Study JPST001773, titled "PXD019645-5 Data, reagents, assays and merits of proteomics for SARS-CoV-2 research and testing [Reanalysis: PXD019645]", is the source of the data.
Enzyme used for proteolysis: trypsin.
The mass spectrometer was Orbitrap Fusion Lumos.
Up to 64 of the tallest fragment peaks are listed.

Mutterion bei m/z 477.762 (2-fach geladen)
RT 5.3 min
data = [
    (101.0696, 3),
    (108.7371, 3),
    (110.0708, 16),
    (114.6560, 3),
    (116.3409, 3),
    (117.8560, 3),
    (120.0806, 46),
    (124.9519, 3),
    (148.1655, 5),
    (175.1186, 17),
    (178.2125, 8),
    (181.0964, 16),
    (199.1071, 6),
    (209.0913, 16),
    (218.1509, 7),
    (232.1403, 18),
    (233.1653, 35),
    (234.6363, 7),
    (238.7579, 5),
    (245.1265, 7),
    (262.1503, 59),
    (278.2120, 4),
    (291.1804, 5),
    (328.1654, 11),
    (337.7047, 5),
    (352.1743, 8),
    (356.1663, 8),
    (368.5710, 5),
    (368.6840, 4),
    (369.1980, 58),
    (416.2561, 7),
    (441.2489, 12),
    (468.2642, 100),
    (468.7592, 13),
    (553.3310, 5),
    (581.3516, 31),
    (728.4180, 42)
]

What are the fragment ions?
175.1186 = y1, 232.1403 = y2, 369.1980 = y3, 468.2642 = y4, 234.6363 = y4 2+, 581.3516 = y5, 291.1804 = y5 2+, 728.4180 = y6, 352.1743 = y3-NH3, 209.0913 = b2-H2O, 199.1071 = a2, 468.7592 = precursor-H2O 2+, 245.1265 = int. PF, 110.0708 = H immonium, 120.0806 = F immonium

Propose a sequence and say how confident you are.
EPFIVHGR, 99%

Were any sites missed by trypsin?
No missed cleavages.

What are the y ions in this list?
y1, y2, y3, y4, y5 and y6.